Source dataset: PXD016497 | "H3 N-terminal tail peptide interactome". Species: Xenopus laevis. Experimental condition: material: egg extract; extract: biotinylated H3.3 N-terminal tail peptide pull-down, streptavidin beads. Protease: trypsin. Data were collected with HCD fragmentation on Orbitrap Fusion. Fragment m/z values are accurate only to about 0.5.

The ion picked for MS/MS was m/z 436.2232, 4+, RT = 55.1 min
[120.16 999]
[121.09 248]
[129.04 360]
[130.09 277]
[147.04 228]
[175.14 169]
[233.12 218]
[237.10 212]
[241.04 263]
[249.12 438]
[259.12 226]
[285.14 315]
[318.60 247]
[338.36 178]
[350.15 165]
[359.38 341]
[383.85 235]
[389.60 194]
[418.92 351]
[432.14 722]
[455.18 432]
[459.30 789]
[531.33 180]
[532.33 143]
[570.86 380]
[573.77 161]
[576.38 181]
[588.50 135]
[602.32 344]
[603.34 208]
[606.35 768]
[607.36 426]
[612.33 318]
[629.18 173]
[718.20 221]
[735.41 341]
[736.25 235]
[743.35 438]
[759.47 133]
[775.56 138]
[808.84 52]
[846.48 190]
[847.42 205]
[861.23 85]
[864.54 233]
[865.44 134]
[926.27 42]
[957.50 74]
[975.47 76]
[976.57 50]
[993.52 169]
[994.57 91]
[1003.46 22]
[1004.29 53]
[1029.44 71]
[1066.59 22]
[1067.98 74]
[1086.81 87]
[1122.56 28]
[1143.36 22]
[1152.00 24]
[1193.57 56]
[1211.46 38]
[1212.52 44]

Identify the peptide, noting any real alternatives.
1) FFHVAFEEEFGRVK	very strong

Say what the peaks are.
imm F at 120.16, y4 at 459.30, y5 at 606.35, y9^2+ at 570.86, y1-18 at 129.04, b5 at 602.32, y6 at 735.41, y7 at 864.54, y1 at 147.04, y7-17 at 847.42, y7-18 at 846.48, b4 at 531.33, y8 at 993.52, y7 13C at 865.44, y8 13C at 994.57, y8-18 at 975.47, y10-18 at 1193.57, y8-18 13C at 976.57, y10 at 1211.46, y9-18 at 1122.56

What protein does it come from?
Eukaryotic translation initiation factor 3 subunit I (eif3i, Q66J51), residues 269 to 282; number of other genes with the same peptide: 1.

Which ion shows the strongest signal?
The peak at m/z 120.16 is the ion imm F, which here means the immonium ion of phenylalanine.

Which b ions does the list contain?
b4 and b5.